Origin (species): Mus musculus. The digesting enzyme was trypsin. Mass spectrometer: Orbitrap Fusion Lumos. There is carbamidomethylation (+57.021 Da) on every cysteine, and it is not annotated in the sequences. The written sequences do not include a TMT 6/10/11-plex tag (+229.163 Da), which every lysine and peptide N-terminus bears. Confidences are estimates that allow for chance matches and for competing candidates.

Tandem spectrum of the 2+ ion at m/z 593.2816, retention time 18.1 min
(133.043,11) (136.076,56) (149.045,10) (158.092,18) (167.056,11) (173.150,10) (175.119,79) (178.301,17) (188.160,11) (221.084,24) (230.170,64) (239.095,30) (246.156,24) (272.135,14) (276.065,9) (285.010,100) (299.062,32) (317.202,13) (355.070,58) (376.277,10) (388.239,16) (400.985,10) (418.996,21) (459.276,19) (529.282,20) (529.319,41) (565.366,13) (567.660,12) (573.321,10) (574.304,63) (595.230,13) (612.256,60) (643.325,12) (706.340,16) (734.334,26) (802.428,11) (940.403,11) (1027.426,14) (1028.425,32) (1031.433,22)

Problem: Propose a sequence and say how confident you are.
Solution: SAADCYNR (99%)

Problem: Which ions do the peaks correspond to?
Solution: immonium C(cam) 133.043, immonium Y 136.076, y1-NH3+ 158.092, y1+ 175.119, cleaved tag 230.170, y2-NH3+ 272.135, b1+ 317.202, b2+ 388.239, b3+ 459.276, b4+ 574.304, y4-NH3+ 595.230, y4+ 612.256, a5+ 706.340, b5+ 734.334

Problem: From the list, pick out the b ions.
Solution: b1, b2, b3, b4 and b5.